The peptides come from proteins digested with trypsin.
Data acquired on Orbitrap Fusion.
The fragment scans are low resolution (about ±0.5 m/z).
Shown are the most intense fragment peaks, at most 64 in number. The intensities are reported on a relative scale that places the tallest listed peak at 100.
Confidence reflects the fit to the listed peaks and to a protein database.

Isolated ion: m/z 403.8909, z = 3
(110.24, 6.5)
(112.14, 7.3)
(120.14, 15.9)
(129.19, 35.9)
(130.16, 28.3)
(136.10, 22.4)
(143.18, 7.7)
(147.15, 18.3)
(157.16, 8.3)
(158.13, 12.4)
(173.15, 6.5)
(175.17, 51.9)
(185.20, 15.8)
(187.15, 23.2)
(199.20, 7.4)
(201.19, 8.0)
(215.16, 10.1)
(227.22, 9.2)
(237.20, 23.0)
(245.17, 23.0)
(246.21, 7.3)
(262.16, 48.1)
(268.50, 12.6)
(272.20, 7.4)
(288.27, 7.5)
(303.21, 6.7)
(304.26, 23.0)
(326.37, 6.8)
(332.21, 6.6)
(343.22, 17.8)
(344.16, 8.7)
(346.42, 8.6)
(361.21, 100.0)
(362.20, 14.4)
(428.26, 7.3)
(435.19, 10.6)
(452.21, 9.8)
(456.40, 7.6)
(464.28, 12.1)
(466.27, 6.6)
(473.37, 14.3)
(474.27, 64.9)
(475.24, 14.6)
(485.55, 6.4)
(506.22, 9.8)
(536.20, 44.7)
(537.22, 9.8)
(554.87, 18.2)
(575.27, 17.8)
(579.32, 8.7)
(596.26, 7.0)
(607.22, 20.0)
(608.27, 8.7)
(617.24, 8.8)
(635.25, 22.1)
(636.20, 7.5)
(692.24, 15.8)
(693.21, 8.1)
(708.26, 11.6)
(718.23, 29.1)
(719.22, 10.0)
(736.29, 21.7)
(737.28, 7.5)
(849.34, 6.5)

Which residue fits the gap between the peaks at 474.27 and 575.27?
The spacing of 101.00 matches threonine (T), whose residue mass is 101.05.

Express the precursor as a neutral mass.
With 1.00728 as the proton mass, (m/z − 1.00728) × 3 = 1208.651 Da.

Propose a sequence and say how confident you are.
1. TYRDVTLVSR 99%

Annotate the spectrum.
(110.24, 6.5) [n/a]
(112.14, 7.3) [n/a]
(120.14, 15.9) [n/a]
(129.19, 35.9) [n/a]
(130.16, 28.3) [n/a]
(136.10, 22.4) [imm(Y)]
(143.18, 7.7) [n/a]
(147.15, 18.3) [n/a]
(157.16, 8.3) [n/a]
(158.13, 12.4) [n/a]
(173.15, 6.5) [n/a]
(175.17, 51.9) [y1]
(185.20, 15.8) [n/a]
(187.15, 23.2) [n/a]
(199.20, 7.4) [n/a]
(201.19, 8.0) [n/a]
(215.16, 10.1) [n/a]
(227.22, 9.2) [n/a]
(237.20, 23.0) [n/a]
(245.17, 23.0) [n/a]
(246.21, 7.3) [n/a]
(262.16, 48.1) [y2]
(268.50, 12.6) [b4++]
(272.20, 7.4) [n/a]
(288.27, 7.5) [y5++]
(303.21, 6.7) [n/a]
(304.26, 23.0) [n/a]
(326.37, 6.8) [n/a]
(332.21, 6.6) [n/a]
(343.22, 17.8) [y3-H2O]
(344.16, 8.7) [n/a]
(346.42, 8.6) [n/a]
(361.21, 100.0) [y3]
(362.20, 14.4) [y3 iso1]
(428.26, 7.3) [n/a]
(435.19, 10.6) [n/a]
(452.21, 9.8) [n/a]
(456.40, 7.6) [n/a]
(464.28, 12.1) [n/a]
(466.27, 6.6) [n/a]
(473.37, 14.3) [y8++]
(474.27, 64.9) [y4]
(475.24, 14.6) [y4 iso1]
(485.55, 6.4) [n/a]
(506.22, 9.8) [n/a]
(536.20, 44.7) [b4]
(537.22, 9.8) [b4 iso1]
(554.87, 18.2) [y9++]
(575.27, 17.8) [y5]
(579.32, 8.7) [n/a]
(596.26, 7.0) [n/a]
(607.22, 20.0) [n/a]
(608.27, 8.7) [n/a]
(617.24, 8.8) [b5-H2O]
(635.25, 22.1) [b5]
(636.20, 7.5) [b5 iso1]
(692.24, 15.8) [n/a]
(693.21, 8.1) [n/a]
(708.26, 11.6) [n/a]
(718.23, 29.1) [n/a]
(719.22, 10.0) [n/a]
(736.29, 21.7) [b6]
(737.28, 7.5) [b6 iso1]
(849.34, 6.5) [b7]

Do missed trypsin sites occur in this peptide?
n = 1; after R3.

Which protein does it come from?
Integrator complex subunit 3 (IntS3, Q7PLS8, Drosophila melanogaster), residues 85 to 94.

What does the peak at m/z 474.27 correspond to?
Ion y4 is the peak at m/z 474.27: the last 4 residues (LVSR), charge 1+.

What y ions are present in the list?
y1, y2, y3, y4, y5, y8 and y9.